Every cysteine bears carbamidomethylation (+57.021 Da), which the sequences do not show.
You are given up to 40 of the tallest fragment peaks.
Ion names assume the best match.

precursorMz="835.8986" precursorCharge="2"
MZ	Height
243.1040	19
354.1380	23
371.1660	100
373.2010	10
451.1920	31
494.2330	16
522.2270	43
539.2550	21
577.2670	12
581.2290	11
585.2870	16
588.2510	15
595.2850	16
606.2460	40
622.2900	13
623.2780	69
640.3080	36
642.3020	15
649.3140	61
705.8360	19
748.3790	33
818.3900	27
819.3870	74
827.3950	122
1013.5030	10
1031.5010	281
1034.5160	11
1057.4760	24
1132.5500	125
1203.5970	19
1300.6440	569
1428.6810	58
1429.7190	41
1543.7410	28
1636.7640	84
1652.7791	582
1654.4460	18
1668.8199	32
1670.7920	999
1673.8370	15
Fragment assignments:
m/z 373.20: y3 +EPK
m/z 649.31: y5 +FE
m/z 748.38: y6 +V
m/z 1031.50: y9 +PDA
m/z 1132.55: y10 +T
m/z 1203.60: y11 +A
m/z 1300.64: y12 +P
m/z 1428.68: y13 +Q
m/z 243.10: b2 +QN
m/z 371.17: b3 +Q
m/z 539.26: b5 +PA
m/z 640.31: b6 +T
m/z 1013.50: y9-H2O
m/z 642.30: y12-NH3^2+
m/z 705.84: y13-H2O^2+
m/z 354.14: b3-NH3
m/z 451.19: b4-NH3
m/z 522.23: b5-NH3
m/z 622.29: b6-H2O
m/z 623.28: b6-NH3
m/z 827.40: precursor-NH3^2+
m/z 1670.79: precursor
Candidates:
1. QNQPATPDAVFEEPK | confident, 99%
Chemical formula: C73H111N19O26
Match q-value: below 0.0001
Observed mass: 1669.783 Da
Order not fixed by the main ion series: Q1-N2, P7-A9, F11-E12, E13-K15

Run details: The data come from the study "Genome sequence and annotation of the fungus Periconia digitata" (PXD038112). Taxonomy: Periconia digitata. Recorded for this sample: strain: Y3 (CNCM I-4278); material: mycelium. Proteolysis was carried out with trypsin. The instrument was timsTOF Pro.